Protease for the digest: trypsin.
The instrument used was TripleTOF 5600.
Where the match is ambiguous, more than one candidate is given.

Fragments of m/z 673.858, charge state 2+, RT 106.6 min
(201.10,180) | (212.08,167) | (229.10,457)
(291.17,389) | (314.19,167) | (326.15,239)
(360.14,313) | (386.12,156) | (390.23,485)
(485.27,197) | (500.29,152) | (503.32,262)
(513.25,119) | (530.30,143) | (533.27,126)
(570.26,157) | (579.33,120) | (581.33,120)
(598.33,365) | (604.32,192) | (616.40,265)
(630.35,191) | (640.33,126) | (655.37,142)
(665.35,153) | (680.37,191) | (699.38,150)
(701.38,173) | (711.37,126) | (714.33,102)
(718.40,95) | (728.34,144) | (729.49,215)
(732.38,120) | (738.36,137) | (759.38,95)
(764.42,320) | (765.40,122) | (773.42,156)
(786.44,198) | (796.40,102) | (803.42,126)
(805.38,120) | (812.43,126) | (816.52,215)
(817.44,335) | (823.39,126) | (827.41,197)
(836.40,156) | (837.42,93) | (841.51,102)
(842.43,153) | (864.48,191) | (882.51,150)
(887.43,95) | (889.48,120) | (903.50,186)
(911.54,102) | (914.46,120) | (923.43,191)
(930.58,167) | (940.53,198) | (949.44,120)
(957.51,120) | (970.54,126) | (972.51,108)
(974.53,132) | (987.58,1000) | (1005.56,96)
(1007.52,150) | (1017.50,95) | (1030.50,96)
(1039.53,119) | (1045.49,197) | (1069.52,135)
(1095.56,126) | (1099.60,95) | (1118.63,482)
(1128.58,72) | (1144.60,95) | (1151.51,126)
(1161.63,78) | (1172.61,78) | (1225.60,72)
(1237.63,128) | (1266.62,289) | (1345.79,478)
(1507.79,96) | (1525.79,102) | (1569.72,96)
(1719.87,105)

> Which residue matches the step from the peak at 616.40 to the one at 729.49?
Here the gap is 113.09, a match for leucine or isoleucine (L/I) with its residue mass of 113.08.

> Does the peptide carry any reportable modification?
No reportable modification.

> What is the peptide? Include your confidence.
NNMGNSLLLVGSK - 0.99

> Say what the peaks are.
mz,ion
987.58,y10
390.23,y4
1118.63,y11
229.10,b2
291.17,y3
360.14,b3
616.40,y6
503.32,y5
816.52,y8
729.49,y7
930.58,y9
665.35,prec-NH3^2+
970.54,y10-NH3
1095.56,b11-H2O
1039.53,b10-NH3

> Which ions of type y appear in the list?
y3, y4, y5, y6, y7, y8, y9, y10 and y11.

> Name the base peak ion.
It is y10 at m/z 987.58: the last 10 residues (GNSLLLVGSK), charge 1+.

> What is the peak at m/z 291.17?
The ion y3 gives the peak at m/z 291.17; it corresponds to the last 3 residues (GSK), charge 1+.